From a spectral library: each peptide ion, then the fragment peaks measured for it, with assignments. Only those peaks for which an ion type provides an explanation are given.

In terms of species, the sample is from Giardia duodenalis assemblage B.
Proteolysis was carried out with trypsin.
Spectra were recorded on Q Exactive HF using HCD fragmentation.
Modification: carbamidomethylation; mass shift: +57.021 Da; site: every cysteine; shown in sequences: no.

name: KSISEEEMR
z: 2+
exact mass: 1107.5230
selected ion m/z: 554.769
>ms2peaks
84.045, 3.2 (Imm-E-H2O)
84.081, 100.0 (Imm-K-NH3)
86.097, 11.3 (Imm-L/I)
101.108, 12.3 (a1)
102.055, 3.6 (Imm-E)
158.092, 3.1 (y1-NH3)
173.128, 4.8 (int. SI-CO)
175.119, 17.0 (y1)
183.113, 4.0 (int. SI-H2O)
198.124, 6.9 (b2-H2O)
199.108, 6.1 (b2-NH3)
201.124, 7.8 (int. SI)
216.134, 9.0 (b2)
306.159, 24.7 (y2)
329.216, 4.1 (b3)
435.201, 4.5 (y3)
545.763, 7.6 (precursor-H2O 2+)
546.256, 13.8 (precursor-NH3 2+)
564.243, 8.4 (y4)
693.283, 8.2 (y5)
780.318, 42.0 (y6)
803.377, 4.1 (b7)
893.403, 30.7 (y7)
962.419, 4.3 (y8-H2O)
980.436, 59.2 (y8)
Estimated probability: 0.99

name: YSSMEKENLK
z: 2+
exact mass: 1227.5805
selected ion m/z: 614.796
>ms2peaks
86.097, 20.9 (Imm-L/I)
104.053, 7.2 (Imm-M)
129.102, 89.2 (y1-H2O)
130.086, 25.3 (y1-NH3)
136.076, 100.0 (Imm-Y)
147.113, 48.3 (y1)
223.108, 45.9 (a2)
233.092, 11.1 (b2-H2O)
251.103, 21.7 (b2)
260.197, 7.3 (y2)
320.123, 17.7 (b3-H2O)
374.240, 7.9 (y3)
446.234, 8.0 (y7 2+)
489.749, 34.6 (y8 2+)
503.284, 9.7 (y4)
533.265, 38.6 (y9 2+)
631.379, 18.0 (y5)
760.419, 19.0 (y6)
891.465, 14.1 (y7)
978.495, 29.5 (y8)
1065.520, 17.2 (y9)
Estimated probability: 0.99

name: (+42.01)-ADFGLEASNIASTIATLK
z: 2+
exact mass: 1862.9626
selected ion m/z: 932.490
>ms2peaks
129.103, 4.6 (y1-H2O)
130.086, 6.7 (y1-NH3)
147.113, 13.5 (y1)
171.113, 4.9 (int. GL)
205.097, 3.3 (int. FG)
229.082, 8.0 (b2)
243.134, 4.4 (int. LE)
260.197, 7.5 (y2)
300.156, 3.2 (int. GLE)
320.124, 10.5 (int. DFG)
348.156, 15.0 (a3)
361.245, 11.8 (y3)
376.150, 39.8 (b3)
415.161, 5.9 (b4-H2O)
432.282, 15.9 (y4)
433.171, 100.0 (b4)
447.222, 3.5 (int. FGLE)
545.370, 6.3 (y5)
546.256, 27.7 (b5)
646.413, 4.8 (y6)
657.288, 3.3 (b6-H2O)
675.298, 16.2 (b6)
733.447, 13.1 (y7)
746.332, 8.6 (b7)
804.483, 25.3 (y8)
917.568, 7.9 (y9)
1031.612, 10.4 (y10)
1060.492, 11.8 (b10)
1118.646, 22.7 (y11)
1189.678, 24.2 (y12)
1300.717, 4.2 (y13-H2O)
1318.722, 20.7 (y13)
1431.794, 3.5 (y14)
1488.829, 5.7 (y15)
Estimated probability: 0.99